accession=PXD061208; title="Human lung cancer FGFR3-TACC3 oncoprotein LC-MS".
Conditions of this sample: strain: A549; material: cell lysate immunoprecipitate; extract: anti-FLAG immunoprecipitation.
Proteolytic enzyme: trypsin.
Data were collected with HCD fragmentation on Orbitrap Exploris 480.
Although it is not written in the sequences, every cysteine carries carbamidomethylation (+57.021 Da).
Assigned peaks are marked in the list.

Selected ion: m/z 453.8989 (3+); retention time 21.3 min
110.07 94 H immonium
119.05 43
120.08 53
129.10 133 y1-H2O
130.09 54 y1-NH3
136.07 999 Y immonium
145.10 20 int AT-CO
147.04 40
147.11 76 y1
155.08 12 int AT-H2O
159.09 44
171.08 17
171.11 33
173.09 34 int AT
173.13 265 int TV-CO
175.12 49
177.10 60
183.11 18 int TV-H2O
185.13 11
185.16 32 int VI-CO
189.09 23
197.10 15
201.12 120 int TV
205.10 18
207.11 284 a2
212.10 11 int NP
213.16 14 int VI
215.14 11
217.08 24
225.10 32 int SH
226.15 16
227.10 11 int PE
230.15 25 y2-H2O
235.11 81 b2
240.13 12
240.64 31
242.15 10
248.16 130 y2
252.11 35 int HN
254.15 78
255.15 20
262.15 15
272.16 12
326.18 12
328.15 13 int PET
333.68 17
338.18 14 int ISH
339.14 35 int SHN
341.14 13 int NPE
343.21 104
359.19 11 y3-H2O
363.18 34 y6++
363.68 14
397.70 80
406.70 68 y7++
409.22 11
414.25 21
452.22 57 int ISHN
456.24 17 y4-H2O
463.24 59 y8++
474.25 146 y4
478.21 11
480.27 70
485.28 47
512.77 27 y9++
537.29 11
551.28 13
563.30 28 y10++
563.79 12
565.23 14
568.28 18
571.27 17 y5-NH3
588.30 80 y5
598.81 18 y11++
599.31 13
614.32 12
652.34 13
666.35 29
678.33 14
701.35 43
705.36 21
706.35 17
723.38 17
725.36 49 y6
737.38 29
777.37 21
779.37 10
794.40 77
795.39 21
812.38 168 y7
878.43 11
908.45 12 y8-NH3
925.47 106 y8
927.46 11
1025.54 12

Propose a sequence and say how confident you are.
YATVISHNPETK
Conf.: 99%